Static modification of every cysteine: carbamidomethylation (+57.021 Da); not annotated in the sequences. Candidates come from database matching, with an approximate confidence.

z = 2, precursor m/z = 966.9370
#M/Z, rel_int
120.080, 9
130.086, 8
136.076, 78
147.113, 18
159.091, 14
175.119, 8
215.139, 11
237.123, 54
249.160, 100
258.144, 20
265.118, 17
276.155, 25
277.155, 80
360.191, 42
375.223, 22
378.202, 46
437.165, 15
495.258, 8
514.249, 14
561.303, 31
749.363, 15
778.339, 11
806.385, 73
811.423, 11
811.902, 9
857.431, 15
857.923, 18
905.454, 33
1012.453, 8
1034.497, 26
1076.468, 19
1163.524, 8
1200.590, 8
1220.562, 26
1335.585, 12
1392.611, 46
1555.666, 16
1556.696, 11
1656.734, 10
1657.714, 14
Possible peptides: {"YLTYGDGEEVGGMWVEK": "firm, 99%"}
Calculated monoisotopic mass: 1931.8611 Da
Mass error: -0.9 ppm
Bond coverage: 13 of 16
Organism: Homo sapiens
Peak assignments: {"130.086": "y1-NH3", "136.076": "immonium Y", "147.113": "y1", "159.091": "immonium W", "215.139": "internal LT", "237.123": "internal TY-CO", "249.160": "a2", "258.144": "y2-H2O", "265.118": "internal TY", "276.155": "y2", "277.155": "b2", "360.191": "b3-H2O", "375.223": "y3", "378.202": "b3", "437.165": "internal TYGD", "561.303": "y4", "749.363": "y6", "778.339": "y14^2+", "806.385": "y7", "905.454": "y8", "1034.497": "y9", "1220.562": "y11", "1335.585": "y12", "1392.611": "y13", "1555.666": "y14", "1656.734": "y15", "1657.714": "b15"}

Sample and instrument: Biological source: Homo sapiens. Sample conditions: material: colorectal tissue, microdissected cells (FFPE); clinical group: adenoma. Fragmentation | HCD.